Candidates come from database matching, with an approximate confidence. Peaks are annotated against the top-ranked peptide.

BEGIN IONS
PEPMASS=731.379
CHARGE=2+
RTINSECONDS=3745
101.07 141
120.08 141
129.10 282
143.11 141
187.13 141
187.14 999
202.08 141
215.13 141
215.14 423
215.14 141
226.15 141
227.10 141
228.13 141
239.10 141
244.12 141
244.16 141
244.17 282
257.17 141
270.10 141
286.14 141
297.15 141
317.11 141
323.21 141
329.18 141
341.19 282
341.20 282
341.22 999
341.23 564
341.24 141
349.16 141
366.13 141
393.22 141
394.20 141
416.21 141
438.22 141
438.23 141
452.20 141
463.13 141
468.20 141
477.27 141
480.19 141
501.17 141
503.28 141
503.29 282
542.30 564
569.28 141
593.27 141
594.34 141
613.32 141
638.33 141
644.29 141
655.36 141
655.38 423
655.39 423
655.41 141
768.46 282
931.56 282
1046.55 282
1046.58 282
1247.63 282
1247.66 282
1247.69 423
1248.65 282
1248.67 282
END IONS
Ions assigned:
y3 +PPK	341.22
y5 +SN	542.30
y6 +L	655.38
y7 +I	768.46
y9 +DY	1046.55
y11 +NS	1247.63
b2 +TL	215.14
b3 +N	329.18
b4 +S	416.21
y3-H2O	323.21
y4-NH3	438.23
a2	187.14
SDY internal	366.13
YILS internal	477.27
Candidate: TLNSDYILSNPPK, secure
Chemical formula: C65H104N16O22; Share of listed intensity explained: 35%; Cleavages seen: 7 of 12; Protein match: Small ribosomal subunit protein uS2c (rps2, A0A218N8X3); Position in protein: 610-622; Taxon: Chlamydomonas reinhardtii

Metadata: The sample was sourced from Chlamydomonas reinhardtii. The proteins had been digested by trypsin. MS instrument: TripleTOF 5600.